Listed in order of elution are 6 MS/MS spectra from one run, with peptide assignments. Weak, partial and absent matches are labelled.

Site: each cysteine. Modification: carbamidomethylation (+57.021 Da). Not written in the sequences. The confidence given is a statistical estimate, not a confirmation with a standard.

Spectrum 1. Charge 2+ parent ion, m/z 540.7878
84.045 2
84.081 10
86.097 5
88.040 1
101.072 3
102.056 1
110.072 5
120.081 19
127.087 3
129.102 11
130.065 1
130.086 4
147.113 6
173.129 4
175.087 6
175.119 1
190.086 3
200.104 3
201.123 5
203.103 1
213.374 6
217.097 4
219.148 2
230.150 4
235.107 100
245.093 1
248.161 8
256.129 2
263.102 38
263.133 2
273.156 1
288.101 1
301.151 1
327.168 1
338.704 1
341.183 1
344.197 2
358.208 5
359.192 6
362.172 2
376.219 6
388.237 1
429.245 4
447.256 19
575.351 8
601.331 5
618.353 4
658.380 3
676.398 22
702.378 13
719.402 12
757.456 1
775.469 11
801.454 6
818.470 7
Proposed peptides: {"DFVTK(carb)AQTK": 0.90}
Peak assignments: 147.113 y1 | 248.161 y2 | 376.219 y3 | 447.256 y4 | 618.353 y5 | 719.402 y6 | 818.470 y7 | 263.102 b2 | 362.172 b3 | 129.102 y1-18 | 130.086 y1-17 | 230.150 y2-18 | 358.208 y3-18 | 359.192 y3-17 | 429.245 y4-18 | 601.331 y5-17 | 702.378 y6-17 | 801.454 y7-17 | 245.093 b2-18 | 88.040 a1 | 235.107 a2 | 173.129 internal-VT-28 | 200.104 internal-AQ | 201.123 internal-VT | 273.156 internal-TK(carb) | 301.151 internal-AQT | 84.045 immonium Q-17 | 84.081 immonium K-17 | 101.072 immonium Q | 120.081 immonium F

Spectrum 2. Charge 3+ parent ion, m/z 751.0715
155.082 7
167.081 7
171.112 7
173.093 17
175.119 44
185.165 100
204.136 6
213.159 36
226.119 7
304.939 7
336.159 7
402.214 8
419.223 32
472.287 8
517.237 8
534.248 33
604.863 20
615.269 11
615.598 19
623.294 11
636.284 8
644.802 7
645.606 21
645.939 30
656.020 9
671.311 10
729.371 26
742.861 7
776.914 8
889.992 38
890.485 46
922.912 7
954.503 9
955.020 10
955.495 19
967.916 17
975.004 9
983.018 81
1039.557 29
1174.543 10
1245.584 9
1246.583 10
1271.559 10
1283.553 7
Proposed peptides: {"ATLGEGGLNNDRKPNLQPSIR picked at isotope +1": 0.90}
Peak assignments: 175.119 y1 | 472.287 y4 | 604.863 y10(2+) | 889.992 y16(2+) | 954.503 y17(2+) | 983.018 y18(2+) | 1039.557 y19(2+) | 173.093 b2 | 155.082 b2-18 | 890.485 y16(2+) 13C

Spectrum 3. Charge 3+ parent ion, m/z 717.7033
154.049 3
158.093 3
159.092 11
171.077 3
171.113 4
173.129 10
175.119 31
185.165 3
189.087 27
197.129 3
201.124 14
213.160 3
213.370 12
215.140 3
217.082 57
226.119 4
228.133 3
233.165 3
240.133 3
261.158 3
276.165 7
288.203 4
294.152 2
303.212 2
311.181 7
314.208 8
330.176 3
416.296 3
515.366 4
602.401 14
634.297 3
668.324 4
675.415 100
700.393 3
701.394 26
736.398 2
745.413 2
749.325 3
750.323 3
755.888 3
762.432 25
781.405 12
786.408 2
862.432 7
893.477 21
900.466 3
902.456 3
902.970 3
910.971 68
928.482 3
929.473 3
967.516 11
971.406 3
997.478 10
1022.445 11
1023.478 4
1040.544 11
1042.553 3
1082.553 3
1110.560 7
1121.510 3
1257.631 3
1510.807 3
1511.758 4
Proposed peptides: {"SELPGRPMELFMCSVLKR picked at isotope +1": 0.99}
Peak assignments: 175.119 y1 | 303.212 y2 | 416.296 y3 | 515.366 y4 | 602.401 y5 | 762.432 y6 | 893.477 y7 | 1040.544 y8 | 755.888 y12(2+) | 862.432 y14(2+) | 910.971 y15(2+) | 967.516 y16(2+) | 217.082 b2 | 997.478 b9 | 1110.560 b10 | 1257.631 b11 | 158.093 y1-17 | 745.413 y6-17 | 902.456 y15-17(2+) | 189.087 a2 | 185.165 internal-VL-28 | 213.160 internal-VL | 233.165 internal-LF-28 | 261.158 internal-LF | 311.181 internal-PGR

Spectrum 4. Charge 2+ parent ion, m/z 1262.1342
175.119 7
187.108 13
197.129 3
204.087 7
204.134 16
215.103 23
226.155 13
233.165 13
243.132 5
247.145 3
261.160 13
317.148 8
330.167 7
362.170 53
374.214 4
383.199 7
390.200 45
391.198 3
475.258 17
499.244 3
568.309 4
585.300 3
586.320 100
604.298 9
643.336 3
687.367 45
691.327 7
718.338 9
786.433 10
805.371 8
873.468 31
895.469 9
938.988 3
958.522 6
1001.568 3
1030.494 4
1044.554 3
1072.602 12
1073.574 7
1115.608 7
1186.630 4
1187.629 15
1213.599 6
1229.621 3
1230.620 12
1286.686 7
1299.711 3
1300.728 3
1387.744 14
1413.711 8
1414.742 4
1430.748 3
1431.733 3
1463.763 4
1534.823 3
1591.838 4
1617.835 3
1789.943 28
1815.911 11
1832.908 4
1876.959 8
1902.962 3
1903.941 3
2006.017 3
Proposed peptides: unknown

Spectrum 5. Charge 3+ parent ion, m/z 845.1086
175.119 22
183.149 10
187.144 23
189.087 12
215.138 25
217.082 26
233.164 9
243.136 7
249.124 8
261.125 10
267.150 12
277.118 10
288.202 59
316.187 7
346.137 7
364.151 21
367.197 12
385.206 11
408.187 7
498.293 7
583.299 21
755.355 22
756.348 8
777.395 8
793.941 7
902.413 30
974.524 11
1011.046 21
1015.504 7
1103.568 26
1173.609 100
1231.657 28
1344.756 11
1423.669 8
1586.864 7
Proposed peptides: {"TDFFSSFIELLKEQSEVKDLR picked at isotope +2": 0.99}
Peak assignments: 175.119 y1 | 288.202 y2 | 974.524 y8 | 1103.568 y9 | 1231.657 y10 | 1344.756 y11 | 1586.864 y13 | 793.941 y13(2+) | 1011.046 y17(2+) | 217.082 b2 | 364.151 b3 | 346.137 b3-18 | 189.087 a2 | 215.138 internal-IE-28 | 243.136 internal-IE

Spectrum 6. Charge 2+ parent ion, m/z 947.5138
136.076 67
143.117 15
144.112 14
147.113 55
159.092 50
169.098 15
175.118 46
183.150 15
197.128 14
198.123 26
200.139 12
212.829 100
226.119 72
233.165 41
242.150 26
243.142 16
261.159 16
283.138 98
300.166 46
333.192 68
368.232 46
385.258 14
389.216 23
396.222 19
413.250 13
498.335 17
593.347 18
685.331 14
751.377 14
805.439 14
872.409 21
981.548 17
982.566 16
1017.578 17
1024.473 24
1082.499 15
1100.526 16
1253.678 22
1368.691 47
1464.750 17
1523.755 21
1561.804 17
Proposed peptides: {"K(carb)AGLIDNSAFLQFIWK": 0.90}
Peak assignments: 147.113 y1 | 333.192 y2 | 593.347 y4 | 981.548 y7 | 1253.678 y10 | 1368.691 y11 | 243.142 b2 | 300.166 b3 | 413.250 b4 | 1464.750 y12-17 | 226.119 b2-17 | 283.138 b3-17 | 396.222 b4-17 | 144.112 a1 | 385.258 a4 | 233.165 internal-FL-28 | 242.150 internal-LQ | 261.159 internal-FL | 389.216 internal-FLQ | 159.092 immonium W

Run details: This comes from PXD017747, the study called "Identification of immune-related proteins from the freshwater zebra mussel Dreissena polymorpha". Species of origin: Dreissena polymorpha. Cleaved with trypsin. Instrument for these spectra: Q Exactive HF.